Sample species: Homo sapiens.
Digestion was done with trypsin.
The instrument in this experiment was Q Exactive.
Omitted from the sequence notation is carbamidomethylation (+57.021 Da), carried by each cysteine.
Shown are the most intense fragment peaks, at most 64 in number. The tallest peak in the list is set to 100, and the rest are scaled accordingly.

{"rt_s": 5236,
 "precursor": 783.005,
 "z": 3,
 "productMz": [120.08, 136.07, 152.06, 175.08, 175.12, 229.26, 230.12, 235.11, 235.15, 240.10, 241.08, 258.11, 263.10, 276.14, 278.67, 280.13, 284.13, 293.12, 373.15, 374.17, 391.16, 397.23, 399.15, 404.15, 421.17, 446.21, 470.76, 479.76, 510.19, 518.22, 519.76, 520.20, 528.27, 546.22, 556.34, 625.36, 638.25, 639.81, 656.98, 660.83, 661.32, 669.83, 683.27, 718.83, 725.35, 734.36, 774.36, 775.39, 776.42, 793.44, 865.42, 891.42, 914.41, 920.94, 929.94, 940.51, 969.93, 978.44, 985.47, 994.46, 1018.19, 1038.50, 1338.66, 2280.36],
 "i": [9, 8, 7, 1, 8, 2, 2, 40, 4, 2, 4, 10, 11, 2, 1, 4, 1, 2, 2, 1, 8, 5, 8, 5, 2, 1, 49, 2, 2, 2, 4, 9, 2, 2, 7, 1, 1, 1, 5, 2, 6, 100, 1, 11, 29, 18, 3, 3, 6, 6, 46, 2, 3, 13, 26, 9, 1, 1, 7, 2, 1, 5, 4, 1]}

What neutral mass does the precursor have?
2345.993 Da, where the mass equals 3 times (m/z − 1.00728).

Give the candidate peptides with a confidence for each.
  DFQEYVEPGEDFPAS(ph)PQRR - 0.99

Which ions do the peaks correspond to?
120.08 immonium F | 136.07 immonium Y | 175.12 y1 | 230.12 int QE-CO | 235.11 a2 | 240.10 int QE-H2O | 258.11 int QE | 263.10 b2 | 276.14 int FQ | 278.67 y4^2 | 284.13 int EPG | 293.12 int EY | 373.15 b3-H2O | 391.16 b3 | 397.23 y7-H3PO4^2 | 399.15 int PGED | 421.17 int QEY | 446.21 y7^2 | 470.76 y8-H3PO4^2 | 519.76 y8^2 | 520.20 b4 | 528.27 y9-H3PO4^2 | 546.22 int PGEDF | 556.34 y4 | 625.36 y5-H3PO4 | 669.83 y12-H3PO4^2 | 683.27 b5 | 718.83 y12^2 | 734.36 y13-H3PO4^2 | 793.44 y7-H3PO4 | 865.42 y15-H3PO4^2 | 891.42 y7 | 914.41 y15^2 | 929.94 y16-H3PO4^2 | 940.51 y8-H3PO4 | 969.93 y16-H2O^2 | 1038.50 y8 | 1338.66 y12-H3PO4

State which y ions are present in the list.
y1, y4, y7, y8, y12 and y15.

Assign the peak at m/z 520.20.
The ion b4 accounts for m/z 520.20: the first 4 residues (DFQE), charge 1+.